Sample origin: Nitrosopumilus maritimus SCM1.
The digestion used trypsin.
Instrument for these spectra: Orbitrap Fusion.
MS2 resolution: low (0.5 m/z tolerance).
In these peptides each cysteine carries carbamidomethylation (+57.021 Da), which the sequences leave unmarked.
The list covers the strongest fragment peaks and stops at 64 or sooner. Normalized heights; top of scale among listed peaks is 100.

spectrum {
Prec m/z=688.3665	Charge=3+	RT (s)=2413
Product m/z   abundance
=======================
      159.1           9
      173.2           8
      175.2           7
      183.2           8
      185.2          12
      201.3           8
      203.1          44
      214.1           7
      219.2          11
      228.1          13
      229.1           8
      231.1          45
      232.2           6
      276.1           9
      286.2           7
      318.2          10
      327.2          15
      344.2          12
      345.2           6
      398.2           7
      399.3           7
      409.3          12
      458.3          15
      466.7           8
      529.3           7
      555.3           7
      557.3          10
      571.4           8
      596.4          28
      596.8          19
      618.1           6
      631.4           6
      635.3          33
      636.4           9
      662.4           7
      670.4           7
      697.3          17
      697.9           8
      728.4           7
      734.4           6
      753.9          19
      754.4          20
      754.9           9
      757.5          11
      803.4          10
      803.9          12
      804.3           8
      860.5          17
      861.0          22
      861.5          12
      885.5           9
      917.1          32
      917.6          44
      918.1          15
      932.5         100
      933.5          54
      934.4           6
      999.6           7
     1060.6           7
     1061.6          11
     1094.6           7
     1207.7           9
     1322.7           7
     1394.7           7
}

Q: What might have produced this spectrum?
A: TELNVLADFKPTVPEAYR (very high)

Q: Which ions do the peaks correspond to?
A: 175.2 (y1), 409.3 (y3), 635.3 (y5), 318.2 (y5++), 734.4 (y6), 932.5 (y8), 466.7 (y8++), 1060.6 (y9), 1207.7 (y10), 1322.7 (y11), 697.3 (y12++), 753.9 (y13++), 803.4 (y14++), 860.5 (y15++), 917.1 (y16++), 231.1 (b2), 344.2 (b3), 458.3 (b4), 557.3 (b5), 670.4 (b6), 203.1 (a2), 636.4 (y5 M+1), 933.5 (y8 M+1)

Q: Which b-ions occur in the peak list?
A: b2, b3, b4, b5 and b6.

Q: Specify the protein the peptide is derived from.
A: PfkB domain protein (Nmar_1745, A9A2W4), residues 94 to 111.

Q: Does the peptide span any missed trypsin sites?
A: The peptide contains none.

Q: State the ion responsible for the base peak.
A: Peak m/z 932.5 -> y8: the last 8 residues (PTVPEAYR), charge 1+.